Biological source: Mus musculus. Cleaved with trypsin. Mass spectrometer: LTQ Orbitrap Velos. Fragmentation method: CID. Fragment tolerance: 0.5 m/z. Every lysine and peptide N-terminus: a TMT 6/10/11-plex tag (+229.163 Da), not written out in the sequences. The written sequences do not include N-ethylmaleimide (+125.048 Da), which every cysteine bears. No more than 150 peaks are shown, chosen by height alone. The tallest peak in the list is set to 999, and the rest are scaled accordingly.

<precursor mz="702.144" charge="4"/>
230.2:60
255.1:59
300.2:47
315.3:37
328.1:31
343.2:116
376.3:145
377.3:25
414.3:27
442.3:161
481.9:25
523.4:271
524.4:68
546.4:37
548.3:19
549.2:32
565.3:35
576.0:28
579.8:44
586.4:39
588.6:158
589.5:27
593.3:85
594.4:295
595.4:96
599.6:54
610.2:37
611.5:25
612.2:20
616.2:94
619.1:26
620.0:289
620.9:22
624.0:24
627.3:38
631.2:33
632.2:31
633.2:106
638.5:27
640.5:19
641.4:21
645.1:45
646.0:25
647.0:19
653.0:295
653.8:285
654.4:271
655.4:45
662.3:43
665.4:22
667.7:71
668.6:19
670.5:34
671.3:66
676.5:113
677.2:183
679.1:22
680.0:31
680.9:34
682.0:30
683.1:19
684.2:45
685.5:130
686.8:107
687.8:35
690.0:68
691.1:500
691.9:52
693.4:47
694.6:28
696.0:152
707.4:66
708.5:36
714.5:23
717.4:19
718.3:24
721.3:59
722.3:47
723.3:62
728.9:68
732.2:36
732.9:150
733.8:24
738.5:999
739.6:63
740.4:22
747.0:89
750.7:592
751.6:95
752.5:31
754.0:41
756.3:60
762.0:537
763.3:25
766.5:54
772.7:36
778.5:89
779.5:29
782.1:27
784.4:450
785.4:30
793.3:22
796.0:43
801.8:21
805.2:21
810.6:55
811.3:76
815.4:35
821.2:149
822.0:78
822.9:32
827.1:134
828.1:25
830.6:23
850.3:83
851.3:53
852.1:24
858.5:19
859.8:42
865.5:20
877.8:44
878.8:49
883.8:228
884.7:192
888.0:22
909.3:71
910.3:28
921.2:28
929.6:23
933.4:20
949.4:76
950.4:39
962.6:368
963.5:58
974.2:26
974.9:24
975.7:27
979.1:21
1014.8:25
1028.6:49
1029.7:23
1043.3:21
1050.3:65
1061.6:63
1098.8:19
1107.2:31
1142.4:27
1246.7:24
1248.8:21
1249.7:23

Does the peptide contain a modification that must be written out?
No, none.

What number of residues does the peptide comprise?
17 amino acid residues.

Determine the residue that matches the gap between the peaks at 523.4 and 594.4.
A gap of 71.0 fits alanine (A), residue mass 71.0.

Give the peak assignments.
b3^2+ at 343.2; y1 at 376.3; y1 iso1 at 377.3; y2 at 523.4; y2 iso1 at 524.4; y3 at 594.4; y3 iso1 at 595.4; b11^3+ at 633.2; b3 at 685.5; y4 at 707.4; y4 iso1 at 708.5; b14^3+ at 738.5; y15^3+ at 750.7; b15^3+ at 762.0; y5 at 778.5; y5 iso1 at 779.5

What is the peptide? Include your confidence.
CVQHQEVKPYTMALAFK [0.99]

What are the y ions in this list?
y1, y2, y3, y4, y5 and y15.